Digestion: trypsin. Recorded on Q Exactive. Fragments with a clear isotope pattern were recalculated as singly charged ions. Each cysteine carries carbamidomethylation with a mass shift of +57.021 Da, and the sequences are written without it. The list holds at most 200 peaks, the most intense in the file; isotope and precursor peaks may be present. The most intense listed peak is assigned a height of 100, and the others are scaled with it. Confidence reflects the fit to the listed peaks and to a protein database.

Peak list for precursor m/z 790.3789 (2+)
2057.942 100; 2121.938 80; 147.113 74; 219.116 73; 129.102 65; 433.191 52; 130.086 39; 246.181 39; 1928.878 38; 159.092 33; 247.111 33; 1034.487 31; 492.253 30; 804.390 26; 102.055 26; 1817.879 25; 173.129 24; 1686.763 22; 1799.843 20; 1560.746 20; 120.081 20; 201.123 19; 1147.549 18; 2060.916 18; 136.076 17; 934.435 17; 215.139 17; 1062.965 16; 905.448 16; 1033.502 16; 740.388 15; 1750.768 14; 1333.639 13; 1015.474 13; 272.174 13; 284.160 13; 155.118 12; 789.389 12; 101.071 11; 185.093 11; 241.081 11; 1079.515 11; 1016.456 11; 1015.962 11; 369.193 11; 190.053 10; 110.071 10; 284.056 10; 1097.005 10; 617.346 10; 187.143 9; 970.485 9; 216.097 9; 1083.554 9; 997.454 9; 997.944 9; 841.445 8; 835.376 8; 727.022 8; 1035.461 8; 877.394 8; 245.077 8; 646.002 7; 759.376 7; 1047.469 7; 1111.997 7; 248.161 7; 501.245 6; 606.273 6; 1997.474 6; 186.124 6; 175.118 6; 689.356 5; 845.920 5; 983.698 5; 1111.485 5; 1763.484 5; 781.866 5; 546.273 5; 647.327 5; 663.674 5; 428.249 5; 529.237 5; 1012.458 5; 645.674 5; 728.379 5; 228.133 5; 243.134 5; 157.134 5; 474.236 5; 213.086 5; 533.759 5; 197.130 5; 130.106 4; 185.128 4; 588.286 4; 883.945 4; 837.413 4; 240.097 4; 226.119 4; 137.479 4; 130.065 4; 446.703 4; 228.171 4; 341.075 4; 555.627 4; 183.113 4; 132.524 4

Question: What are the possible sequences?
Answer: M[Oxidation]VWIETPTNPTM[Oxidation]K [near certain, 99%]

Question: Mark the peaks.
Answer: 102.055 E immonium | 129.102 y1-H2O | 130.086 y1-NH3 | 130.106 y1-H2O M+1 | 147.113 y1 | 159.092 W immonium | 183.113 b2-CH4SO | 219.116 a2 | 247.111 b2 | 369.193 b3-CH4SO | 428.249 y4-CH4SO | 433.191 b3 | 474.236 y4-H2O | 492.253 y4 | 546.273 b4 | 588.286 y5-H2O | 740.388 y7-CH4SO | 781.866 precursor-NH3++ | 804.390 y7 | 841.445 y8-CH4SO | 905.448 y8 | 970.485 y9-CH4SO | 1034.487 y9 | 1147.549 y10 | 1333.639 y11

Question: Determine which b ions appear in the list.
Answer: b2, b3 and b4.